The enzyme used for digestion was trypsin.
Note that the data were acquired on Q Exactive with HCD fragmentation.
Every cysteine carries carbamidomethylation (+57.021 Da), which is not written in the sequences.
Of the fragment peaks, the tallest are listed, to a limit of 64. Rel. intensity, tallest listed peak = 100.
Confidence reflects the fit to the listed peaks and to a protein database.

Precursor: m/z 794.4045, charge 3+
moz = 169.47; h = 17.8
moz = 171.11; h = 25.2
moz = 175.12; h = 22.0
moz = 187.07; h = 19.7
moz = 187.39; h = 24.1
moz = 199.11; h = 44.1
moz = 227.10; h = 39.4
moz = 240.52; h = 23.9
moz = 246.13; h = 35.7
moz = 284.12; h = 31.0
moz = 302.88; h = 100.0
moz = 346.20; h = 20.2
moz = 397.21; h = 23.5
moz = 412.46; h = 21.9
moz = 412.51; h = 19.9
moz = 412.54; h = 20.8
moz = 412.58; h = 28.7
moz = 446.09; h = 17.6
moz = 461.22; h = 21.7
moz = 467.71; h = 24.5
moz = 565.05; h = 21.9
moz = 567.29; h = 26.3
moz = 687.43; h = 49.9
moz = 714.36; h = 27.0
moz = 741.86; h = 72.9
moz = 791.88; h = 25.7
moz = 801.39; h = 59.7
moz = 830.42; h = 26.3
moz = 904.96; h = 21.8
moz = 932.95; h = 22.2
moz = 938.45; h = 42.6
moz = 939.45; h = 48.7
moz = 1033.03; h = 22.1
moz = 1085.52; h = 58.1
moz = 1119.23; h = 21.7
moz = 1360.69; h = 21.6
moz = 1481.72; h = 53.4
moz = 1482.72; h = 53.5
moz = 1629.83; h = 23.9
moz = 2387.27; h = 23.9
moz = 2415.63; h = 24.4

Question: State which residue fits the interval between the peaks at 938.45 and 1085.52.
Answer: Here the gap is 147.07, a match for phenylalanine (F) with its residue mass of 147.07.

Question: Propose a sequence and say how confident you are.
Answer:
1) TPTCLLLTPEGIFHSFGYTAR (99%)

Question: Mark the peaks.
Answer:
- 171.11: a2
- 175.12: y1
- 199.11: b2
- 284.12: internal PEG
- 397.21: internal PEGI
- 567.29: y5
- 714.36: y6
- 791.88: y14^2
- 801.39: y7
- 904.96: y16^2
- 938.45: y8
- 939.45: y8 isotope
- 1085.52: y9
- 1481.72: y13
- 1482.72: y13 isotope